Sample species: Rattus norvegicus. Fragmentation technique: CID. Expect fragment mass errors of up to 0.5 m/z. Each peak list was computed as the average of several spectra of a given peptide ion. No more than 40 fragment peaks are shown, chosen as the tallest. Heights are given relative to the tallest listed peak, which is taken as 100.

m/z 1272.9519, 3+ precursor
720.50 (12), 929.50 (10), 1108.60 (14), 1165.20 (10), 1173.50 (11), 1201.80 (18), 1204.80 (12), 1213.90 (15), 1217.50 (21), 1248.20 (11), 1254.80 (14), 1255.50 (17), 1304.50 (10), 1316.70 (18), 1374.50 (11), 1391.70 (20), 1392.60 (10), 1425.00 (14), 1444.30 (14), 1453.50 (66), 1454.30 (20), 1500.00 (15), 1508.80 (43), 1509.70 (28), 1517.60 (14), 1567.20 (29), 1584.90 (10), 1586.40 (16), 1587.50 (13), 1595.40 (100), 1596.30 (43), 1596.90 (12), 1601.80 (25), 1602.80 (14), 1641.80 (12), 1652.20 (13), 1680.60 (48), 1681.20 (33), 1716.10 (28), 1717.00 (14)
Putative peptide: VSTVAGIGVQGTDTEGGEEGDKQPISSPWDVALGTSGSK
Conf.: 0.99
PTMs: none
Chemical formula: C161H258N44O63
Monoisotopic mass: 3815.8337 Da
Ion assignments: y8 or y21 3+ 720.50, y18 2+ 929.50, b23 2+ 1108.60, y23 2+ 1173.50, y24 2+ 1201.80, b25-H2O 2+ 1204.80, b25 2+ 1213.90, y12 1217.50, b26-H2O 2+ 1248.20, y13 1304.50, y26 2+ 1316.70, y27 2+ or y14-NH3 1374.50, y14 1391.70, y14 M+1 1392.60, y28 2+ 1425.00, y29-H2O 2+ 1444.30, y29 2+ 1453.50, b30 2+ 1500.00, y30 2+ 1517.60, y31 2+ 1567.20, b32 2+ 1584.90, y32-H2O 2+ 1586.40, y32 2+ 1595.40, y16 1601.80, y16 M+1 1602.80, y33 2+ 1652.20, y34 2+ 1680.60, y35 2+ 1716.10